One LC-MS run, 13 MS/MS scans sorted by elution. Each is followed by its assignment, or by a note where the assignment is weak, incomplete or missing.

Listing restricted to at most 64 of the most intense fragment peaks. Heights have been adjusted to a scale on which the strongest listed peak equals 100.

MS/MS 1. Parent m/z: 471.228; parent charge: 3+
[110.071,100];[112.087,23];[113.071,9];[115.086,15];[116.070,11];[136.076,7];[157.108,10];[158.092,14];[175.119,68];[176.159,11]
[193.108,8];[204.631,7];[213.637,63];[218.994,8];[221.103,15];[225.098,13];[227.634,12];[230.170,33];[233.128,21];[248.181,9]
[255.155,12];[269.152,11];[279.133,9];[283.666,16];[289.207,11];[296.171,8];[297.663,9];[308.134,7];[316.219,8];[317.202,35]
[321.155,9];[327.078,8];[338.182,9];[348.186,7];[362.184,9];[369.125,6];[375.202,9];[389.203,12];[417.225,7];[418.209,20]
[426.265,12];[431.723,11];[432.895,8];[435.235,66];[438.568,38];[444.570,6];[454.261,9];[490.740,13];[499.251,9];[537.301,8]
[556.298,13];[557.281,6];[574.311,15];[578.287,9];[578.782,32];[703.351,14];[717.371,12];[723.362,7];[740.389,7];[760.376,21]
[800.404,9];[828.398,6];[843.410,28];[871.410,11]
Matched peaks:
y1 +R	175.12
y2 +Y	338.18
y3 +P	435.24
y4^2 +R	296.17
y6^2 +GE	389.20
b1 +(tmt)-S	317.20
b2 +H	454.26
b2^2	227.63
y1-H2O	157.11
y1-NH3	158.09
y2-NH3	321.16
y3-H2O	417.23
y3-NH3	418.21
y4-NH3	574.31
y5-NH3	703.35
y6-NH3	760.38
y8-H3PO4^2	499.25
b3-H3PO4	537.30
b3-H3PO4^2	269.15
b4-H3PO4^2	297.66
b5-H3PO4	723.36
b5-H3PO4^2	362.18
a1	289.21
a2	426.27
prec-H3PO4^3	438.57
immonium H	110.07
immonium R-NH3	112.09
immonium Y	136.08
cleaved tag	230.17
First choice: (tmt)-SHT(ph)GERPYR (prob. 0.99)

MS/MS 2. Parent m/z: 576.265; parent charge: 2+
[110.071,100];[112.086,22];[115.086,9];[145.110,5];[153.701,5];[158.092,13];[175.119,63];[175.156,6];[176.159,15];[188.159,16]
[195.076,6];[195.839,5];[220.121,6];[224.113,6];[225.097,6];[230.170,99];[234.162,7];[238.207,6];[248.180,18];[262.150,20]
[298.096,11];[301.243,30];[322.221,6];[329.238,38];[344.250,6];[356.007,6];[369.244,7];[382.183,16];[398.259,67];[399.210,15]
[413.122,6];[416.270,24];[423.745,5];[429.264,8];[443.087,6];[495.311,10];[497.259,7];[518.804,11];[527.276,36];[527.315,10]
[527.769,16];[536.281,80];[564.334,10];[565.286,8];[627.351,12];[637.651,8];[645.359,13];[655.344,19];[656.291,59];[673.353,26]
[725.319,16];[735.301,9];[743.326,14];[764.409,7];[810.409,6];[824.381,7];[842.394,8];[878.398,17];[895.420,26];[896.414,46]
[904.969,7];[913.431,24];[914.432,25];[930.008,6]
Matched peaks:
y1 +R	175.12
y2 +S	262.15
y3 +H	399.21
y5 +PC(cam)	656.29
b1 +(tmt)-V	329.24
y1-NH3	158.09
y3-NH3	382.18
y6-H3PO4	725.32
b2-H3PO4	398.26
b3-H3PO4	495.31
b4-H3PO4	655.34
a1	301.24
prec-H3PO4^2	527.28
internal HS	225.10
internal C(cam)H	298.10
immonium H	110.07
immonium R-NH3	112.09
cleaved tag	230.17
First choice: (tmt)-VS(ph)PC(cam)HSR (prob. 0.99)

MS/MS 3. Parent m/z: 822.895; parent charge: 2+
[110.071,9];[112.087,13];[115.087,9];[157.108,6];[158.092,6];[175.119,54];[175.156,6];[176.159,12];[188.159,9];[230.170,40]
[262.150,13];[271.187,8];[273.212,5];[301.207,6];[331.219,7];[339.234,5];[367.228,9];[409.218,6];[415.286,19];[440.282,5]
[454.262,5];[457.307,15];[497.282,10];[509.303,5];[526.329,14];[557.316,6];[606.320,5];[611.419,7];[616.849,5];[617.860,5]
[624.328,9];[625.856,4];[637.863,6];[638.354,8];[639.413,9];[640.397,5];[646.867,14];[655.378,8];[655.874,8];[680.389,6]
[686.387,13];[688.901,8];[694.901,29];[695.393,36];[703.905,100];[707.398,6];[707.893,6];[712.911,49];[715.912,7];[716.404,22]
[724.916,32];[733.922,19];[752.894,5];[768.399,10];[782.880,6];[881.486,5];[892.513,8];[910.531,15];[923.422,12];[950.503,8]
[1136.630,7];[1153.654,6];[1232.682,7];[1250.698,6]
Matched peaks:
y1 +R	175.12
y2 +R	331.22
y4 +PE	557.32
b1 +(tmt)-A	301.21
b2 +R	457.31
y1-H2O	157.11
y1-NH3	158.09
b2-NH3	440.28
b3-H2O	526.33
b4-H2O	639.41
b4-NH3	640.40
a1	273.21
immonium R-NH3	112.09
cleaved tag	230.17
First choice: (tmt)-ARSLPS(ph)S(ph)PERR (prob. 0.75); (tmt)-ARS(ph)LPSS(ph)PERR (prob. 0.15); (tmt)-ARS(ph)LPS(ph)SPERR (prob. 0.10)

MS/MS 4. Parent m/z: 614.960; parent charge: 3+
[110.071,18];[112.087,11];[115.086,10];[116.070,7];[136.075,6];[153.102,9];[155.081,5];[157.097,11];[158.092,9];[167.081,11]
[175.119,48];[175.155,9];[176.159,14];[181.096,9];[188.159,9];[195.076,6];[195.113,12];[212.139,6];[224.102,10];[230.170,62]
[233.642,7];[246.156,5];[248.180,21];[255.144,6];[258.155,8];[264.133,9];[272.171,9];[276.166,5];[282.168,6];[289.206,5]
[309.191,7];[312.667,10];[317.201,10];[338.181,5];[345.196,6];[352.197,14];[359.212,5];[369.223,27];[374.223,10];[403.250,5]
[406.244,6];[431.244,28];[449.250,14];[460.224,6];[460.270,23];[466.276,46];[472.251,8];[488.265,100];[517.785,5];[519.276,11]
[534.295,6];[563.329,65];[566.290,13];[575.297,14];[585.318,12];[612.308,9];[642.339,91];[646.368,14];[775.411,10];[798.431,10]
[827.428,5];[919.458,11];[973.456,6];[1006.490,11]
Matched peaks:
y1 +R	175.12
y2 +P	272.17
y3 +P	369.22
y4 +P	466.28
y4^2	233.64
y5 +P	563.33
y5^2	282.17
b1 +(tmt)-S	317.20
b2 +G	374.22
b3 +G	431.24
b4 +G	488.27
b5 +P	585.32
b6 +G	642.34
y1-NH3	158.09
y2-NH3	255.14
y3-NH3	352.20
y4-NH3	449.25
y6-H3PO4	646.37
y7-H3PO4	775.41
y9-H3PO4	919.46
y10-H3PO4	1006.49
a1	289.21
a3	403.25
a4	460.27
internal GP	155.08
internal PP	195.11
immonium R-NH3	112.09
cleaved tag	230.17
First choice: (tmt)-SGGGPGPSGSET(ph)PPPPR (prob. 0.95)

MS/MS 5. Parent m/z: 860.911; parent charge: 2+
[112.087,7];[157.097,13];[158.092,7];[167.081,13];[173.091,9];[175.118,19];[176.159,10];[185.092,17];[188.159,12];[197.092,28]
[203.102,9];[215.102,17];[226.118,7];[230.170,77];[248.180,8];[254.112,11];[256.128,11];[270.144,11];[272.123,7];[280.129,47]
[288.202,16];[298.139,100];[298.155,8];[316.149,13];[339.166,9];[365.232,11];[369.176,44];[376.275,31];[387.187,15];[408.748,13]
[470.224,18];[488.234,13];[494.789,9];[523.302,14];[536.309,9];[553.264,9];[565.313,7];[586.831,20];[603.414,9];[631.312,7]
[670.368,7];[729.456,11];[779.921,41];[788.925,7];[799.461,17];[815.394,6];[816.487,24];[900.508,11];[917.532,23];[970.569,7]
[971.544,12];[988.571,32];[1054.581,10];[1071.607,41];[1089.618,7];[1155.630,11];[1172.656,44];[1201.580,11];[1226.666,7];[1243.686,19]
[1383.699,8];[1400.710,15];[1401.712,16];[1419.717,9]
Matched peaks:
y1 +K(tmt)	376.28
y3 +AR	603.41
b2 +(ac)-AT	215.10
b3 +T	316.15
b4 +A	387.19
b5 +T	488.23
y5-H3PO4	729.46
y6-H3PO4	816.49
y7-H3PO4	917.53
y8-H3PO4	988.57
y8-H3PO4^2	494.79
b2-H2O	197.09
b3-H2O	298.14
b4-H2O	369.18
b5-H2O	470.22
immonium R-NH3	112.09
cleaved tag	230.17
First choice: (ac)-ATTATM(ox)ATSGS(ph)ARK(tmt) (prob. 0.95)

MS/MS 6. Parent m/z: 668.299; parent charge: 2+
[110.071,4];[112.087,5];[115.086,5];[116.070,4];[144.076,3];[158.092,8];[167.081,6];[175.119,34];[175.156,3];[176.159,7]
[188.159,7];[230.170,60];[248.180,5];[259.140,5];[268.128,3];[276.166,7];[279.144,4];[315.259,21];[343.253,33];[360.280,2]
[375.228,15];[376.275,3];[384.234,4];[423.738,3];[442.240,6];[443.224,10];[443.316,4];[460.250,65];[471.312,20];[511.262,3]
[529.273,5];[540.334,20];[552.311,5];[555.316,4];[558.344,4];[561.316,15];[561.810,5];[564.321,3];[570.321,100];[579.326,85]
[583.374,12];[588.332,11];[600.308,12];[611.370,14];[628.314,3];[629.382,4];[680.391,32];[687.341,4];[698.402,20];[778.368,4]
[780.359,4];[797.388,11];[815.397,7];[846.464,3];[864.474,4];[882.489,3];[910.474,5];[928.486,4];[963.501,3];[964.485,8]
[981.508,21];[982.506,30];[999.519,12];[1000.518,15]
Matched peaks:
y1 +R	175.12
y2 +T	276.17
y4 +PS	460.25
b1 +(tmt)-L	343.25
b2 +Q	471.31
y1-NH3	158.09
y2-NH3	259.14
y4-H2O	442.24
y4-NH3	443.22
y5-H3PO4	529.27
y6-H3PO4	600.31
b3-H3PO4	540.33
b4-H3PO4	611.37
b5-H3PO4	778.37
a1	315.26
a2	443.32
immonium R-NH3	112.09
cleaved tag	230.17
First choice: (tmt)-LQS(ph)AS(ph)PSTR (prob. 0.99)

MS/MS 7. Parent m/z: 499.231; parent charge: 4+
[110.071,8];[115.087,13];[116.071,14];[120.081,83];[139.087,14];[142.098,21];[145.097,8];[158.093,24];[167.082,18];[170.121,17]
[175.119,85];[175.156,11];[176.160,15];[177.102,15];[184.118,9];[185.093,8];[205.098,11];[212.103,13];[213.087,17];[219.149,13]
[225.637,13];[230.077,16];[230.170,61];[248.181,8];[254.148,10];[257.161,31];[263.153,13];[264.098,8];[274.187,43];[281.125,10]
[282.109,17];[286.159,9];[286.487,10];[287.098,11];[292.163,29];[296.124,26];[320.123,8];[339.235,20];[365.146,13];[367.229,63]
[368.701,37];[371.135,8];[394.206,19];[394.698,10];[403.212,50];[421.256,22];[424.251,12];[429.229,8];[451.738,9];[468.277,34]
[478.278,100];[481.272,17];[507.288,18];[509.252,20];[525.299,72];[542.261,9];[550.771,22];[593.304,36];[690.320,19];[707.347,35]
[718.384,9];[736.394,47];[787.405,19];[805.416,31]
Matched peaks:
y1 +R	175.12
y2 +V	274.19
y3 +F	421.26
y4 +G	478.28
y5 +D	593.30
y6 +N	707.35
b1 +(tmt)-H	367.23
b1^2	184.12
b2 +T	468.28
b3 +G	525.30
b3^2	263.15
b5 +PN	736.39
b5^2	368.70
y1-NH3	158.09
y2-NH3	257.16
y6-NH3	690.32
b2-H2O^2	225.64
b3-H2O	507.29
b3-H2O^2	254.15
b5-H2O	718.38
b6-H3PO4	805.42
b6-H3PO4^2	403.21
b7-H3PO4^2	451.74
b8-H3PO4^2	509.25
a1	339.24
internal GF-CO	177.10
internal PD-CO	185.09
internal GF	205.10
internal PN	212.10
internal PD	213.09
internal ND	230.08
internal NDG	287.10
internal DGF	320.12
immonium H	110.07
immonium F	120.08
cleaved tag	230.17
First choice: (tmt)-HTGPNS(ph)PDTANDGFVR (prob. 0.99)

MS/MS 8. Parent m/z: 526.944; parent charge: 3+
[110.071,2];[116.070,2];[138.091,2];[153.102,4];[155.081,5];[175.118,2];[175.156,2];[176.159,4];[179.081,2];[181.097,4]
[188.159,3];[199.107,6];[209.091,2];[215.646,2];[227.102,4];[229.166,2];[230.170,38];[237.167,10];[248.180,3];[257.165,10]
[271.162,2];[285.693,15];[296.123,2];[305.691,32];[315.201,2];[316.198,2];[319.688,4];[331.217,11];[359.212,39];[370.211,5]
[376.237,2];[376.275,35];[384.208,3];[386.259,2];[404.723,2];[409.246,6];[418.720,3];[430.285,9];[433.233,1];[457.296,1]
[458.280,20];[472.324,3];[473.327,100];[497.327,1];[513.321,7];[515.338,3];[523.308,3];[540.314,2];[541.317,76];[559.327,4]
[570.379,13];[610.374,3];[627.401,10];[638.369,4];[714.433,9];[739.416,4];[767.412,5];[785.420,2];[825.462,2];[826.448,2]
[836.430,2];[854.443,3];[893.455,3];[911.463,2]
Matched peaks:
y1 +K(tmt)	376.28
y2 +P	473.33
y2^2	237.17
y3 +P	570.38
y3^2	285.69
y4 +G	627.40
y5 +S	714.43
b1 +(tmt)-E	359.21
b2 +V	458.28
y4-NH3	610.37
y4-NH3^2	305.69
y6-H2O	825.46
y6-NH3	826.45
b3-H3PO4	541.32
b4-H3PO4	638.37
b5-H3PO4	767.41
b6-H3PO4	854.44
b7-H3PO4	911.46
a1	331.22
a2	430.29
internal GP	155.08
internal PE-CO	199.11
internal PE-H2O	209.09
internal PE	227.10
cleaved tag	230.17
First choice: (tmt)-EVT(ph)PESGPPK(tmt) (prob. 0.99)

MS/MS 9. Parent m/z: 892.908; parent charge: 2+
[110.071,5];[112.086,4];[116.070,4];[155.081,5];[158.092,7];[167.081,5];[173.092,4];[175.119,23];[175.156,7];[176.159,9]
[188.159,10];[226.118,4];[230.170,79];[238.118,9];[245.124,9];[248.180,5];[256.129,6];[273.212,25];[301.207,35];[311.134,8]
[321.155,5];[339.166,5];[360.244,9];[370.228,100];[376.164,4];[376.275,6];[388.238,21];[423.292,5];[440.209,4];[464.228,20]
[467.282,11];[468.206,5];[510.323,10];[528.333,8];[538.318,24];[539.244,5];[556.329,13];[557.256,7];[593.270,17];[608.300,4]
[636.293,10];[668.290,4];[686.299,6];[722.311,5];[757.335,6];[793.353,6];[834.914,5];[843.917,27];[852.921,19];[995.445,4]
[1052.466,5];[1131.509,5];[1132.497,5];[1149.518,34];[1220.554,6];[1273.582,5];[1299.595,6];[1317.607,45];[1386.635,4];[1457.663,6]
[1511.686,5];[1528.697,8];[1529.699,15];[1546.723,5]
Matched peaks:
y10	1052.47
y11 +P	1149.52
y13 +AP	1317.61
b2 +(tmt)-S(ph)A	468.21
b3 +A	539.24
b4 +P	636.29
y11-H2O	1131.51
y11-NH3	1132.50
y13-H2O	1299.60
b2-H3PO4	370.23
b4-H3PO4	538.32
b12-H2O	1457.66
a2	440.21
a4	608.30
prec-H3PO4^2	843.92
internal APG	226.12
immonium H	110.07
immonium R-NH3	112.09
cleaved tag	230.17
First choice: (tmt)-S(ph)AAPPS(ph)GPPRAPGPH (prob. 0.80); (tmt)-AS(ph)APPS(ph)GPPRAPGPH (prob. 0.10)

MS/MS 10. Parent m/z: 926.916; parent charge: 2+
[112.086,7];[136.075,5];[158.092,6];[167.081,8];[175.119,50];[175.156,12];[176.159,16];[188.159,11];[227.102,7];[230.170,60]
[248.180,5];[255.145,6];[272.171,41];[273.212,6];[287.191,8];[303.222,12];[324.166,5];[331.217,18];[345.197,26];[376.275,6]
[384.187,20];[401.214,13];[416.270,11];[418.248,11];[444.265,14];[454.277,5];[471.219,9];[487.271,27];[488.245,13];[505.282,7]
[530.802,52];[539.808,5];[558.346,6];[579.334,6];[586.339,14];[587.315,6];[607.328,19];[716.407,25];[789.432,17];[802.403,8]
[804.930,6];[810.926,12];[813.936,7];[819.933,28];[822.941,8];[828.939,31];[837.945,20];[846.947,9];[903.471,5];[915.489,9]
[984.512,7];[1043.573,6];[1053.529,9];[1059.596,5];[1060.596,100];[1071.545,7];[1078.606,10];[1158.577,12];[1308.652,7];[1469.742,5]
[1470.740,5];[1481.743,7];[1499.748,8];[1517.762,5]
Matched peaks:
y1 +R	175.12
y3 +PE	401.21
y4 +S	488.25
y5 +V	587.32
y7 +SQ	802.40
y8 +I	915.49
b1 +(tmt)-T	331.22
b2 +S	418.25
y1-NH3	158.09
y3-NH3	384.19
y4-NH3	471.22
y9-H3PO4	984.51
y10-H3PO4	1071.55
b3-H3PO4	487.27
b4-H3PO4	586.34
a1	303.22
immonium R-NH3	112.09
cleaved tag	230.17
First choice: (tmt)-TSS(ph)VSS(ph)ISQVSPER (prob. 0.55); (tmt)-TSSVS(ph)S(ph)ISQVSPER (prob. 0.30); (tmt)-TSS(ph)VS(ph)SISQVSPER (prob. 0.10)

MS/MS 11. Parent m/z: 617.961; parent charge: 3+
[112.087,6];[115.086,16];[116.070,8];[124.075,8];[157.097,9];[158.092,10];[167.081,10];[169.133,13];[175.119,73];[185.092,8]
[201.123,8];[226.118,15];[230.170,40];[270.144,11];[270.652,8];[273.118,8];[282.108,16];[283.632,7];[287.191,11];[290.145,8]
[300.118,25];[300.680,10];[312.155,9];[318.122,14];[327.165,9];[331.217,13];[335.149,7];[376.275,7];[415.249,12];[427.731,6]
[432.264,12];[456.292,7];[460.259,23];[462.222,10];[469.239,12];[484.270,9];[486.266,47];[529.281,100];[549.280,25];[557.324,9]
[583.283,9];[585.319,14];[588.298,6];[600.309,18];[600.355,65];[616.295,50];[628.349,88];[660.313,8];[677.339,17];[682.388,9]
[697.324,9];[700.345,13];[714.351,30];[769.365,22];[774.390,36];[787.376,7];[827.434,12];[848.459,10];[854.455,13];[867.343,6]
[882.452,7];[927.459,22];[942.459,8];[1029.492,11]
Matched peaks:
y1 +R	175.12
y2 +D	290.15
y4 +PV	486.27
y5 +N	600.31
y6 +N	714.35
y7 +I	827.43
y8 +D	942.46
y9 +S	1029.49
b1 +(tmt)-T	331.22
b2 +E	460.26
y1-NH3	158.09
y2-NH3	273.12
y4-NH3	469.24
y5-NH3	583.28
y6-NH3	697.32
b3-H3PO4	529.28
b4-H3PO4	628.35
b7-H3PO4	927.46
a2	432.26
internal PS-CO	157.10
internal PS-H2O	167.08
internal PS	185.09
internal PSD-H2O	282.11
internal PSD	300.12
internal PVD	312.16
immonium R-NH3	112.09
cleaved tag	230.17
First choice: (tmt)-TES(ph)VPSDINNPVDR (prob. 0.99)

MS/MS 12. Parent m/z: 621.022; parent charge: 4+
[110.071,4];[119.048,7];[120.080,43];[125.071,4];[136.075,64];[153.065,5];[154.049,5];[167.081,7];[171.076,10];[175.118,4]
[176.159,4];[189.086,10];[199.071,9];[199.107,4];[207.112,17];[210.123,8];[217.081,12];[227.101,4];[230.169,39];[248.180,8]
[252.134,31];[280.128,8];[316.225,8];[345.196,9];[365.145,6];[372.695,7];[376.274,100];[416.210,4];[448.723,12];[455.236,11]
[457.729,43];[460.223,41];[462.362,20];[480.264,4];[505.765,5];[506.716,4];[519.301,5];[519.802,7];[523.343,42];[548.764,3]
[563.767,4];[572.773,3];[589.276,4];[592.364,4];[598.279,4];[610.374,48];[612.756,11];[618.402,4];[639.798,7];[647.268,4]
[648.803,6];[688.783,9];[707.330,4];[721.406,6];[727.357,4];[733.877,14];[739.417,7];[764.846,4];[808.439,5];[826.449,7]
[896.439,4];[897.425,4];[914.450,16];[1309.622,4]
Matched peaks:
y1 +K(tmt)	376.27
y2 +F	523.34
y3 +S	610.37
y4 +E	739.42
y5 +S	826.45
b1 +(tmt)-D	345.20
b2 +D	460.22
b4^2 +QR	372.70
b5^2 +S	416.21
b6^2 +T(ph)	506.72
b8^2 +PD	612.76
y3-H2O	592.36
y4-H2O	721.41
y5-H2O	808.44
b4-NH3	727.36
b6-H3PO4	914.45
b6-H3PO4^2	457.73
b8-H3PO4^2	563.77
b9-H3PO4^2	647.27
internal SE-CO	189.09
internal SE-H2O	199.07
internal SE	217.08
immonium F	120.08
immonium Y	136.08
cleaved tag	230.17
First choice: (tmt)-DDQRST(ph)PDS(ph)TYSESFK(tmt) (prob. 0.80); (tmt)-DDQRST(ph)PDST(ph)YSESFK(tmt) (prob. 0.05); (tmt)-DDQRST(ph)PDSTY(ph)SESFK(tmt) (prob. 0.05)

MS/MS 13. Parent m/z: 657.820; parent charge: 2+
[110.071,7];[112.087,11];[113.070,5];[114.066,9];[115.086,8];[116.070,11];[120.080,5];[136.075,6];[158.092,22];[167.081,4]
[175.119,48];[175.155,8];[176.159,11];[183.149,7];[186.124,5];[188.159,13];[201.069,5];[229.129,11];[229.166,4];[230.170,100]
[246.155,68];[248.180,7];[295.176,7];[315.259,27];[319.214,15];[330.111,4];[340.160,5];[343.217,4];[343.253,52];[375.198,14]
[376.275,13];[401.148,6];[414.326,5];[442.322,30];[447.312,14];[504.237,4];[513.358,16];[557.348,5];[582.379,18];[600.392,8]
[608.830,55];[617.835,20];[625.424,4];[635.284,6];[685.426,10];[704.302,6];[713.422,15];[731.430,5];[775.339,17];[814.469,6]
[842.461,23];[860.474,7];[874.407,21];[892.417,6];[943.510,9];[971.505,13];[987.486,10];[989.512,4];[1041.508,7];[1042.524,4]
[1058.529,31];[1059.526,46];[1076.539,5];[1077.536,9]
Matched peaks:
y1 +R	175.12
y2 +A	246.16
y3 +E	375.20
y4 +E	504.24
y5 +M	635.28
b1 +(tmt)-L	343.25
b2 +V	442.32
b3 +A	513.36
y1-NH3	158.09
y2-NH3	229.13
y6-H3PO4	704.30
y7-H3PO4	775.34
y8-H3PO4	874.41
b4-H3PO4	582.38
b5-H3PO4	713.42
b6-H3PO4	842.46
b7-H3PO4	971.51
a1	315.26
a2	414.33
prec-H3PO4^2	608.83
immonium R-NH3	112.09
cleaved tag	230.17
First choice: (tmt)-LVAS(ph)MEEAR (prob. 0.99)

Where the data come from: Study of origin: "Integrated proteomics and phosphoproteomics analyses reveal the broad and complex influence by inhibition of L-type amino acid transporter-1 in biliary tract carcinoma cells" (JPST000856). The sample was taken from Homo sapiens. Sample details: strain: KKU-213; material: biliary tract cancer cells; extract: IMAC phosphopeptide enrichment. Enzyme: trypsin. Tandem mass spectra were obtained on Q Exactive.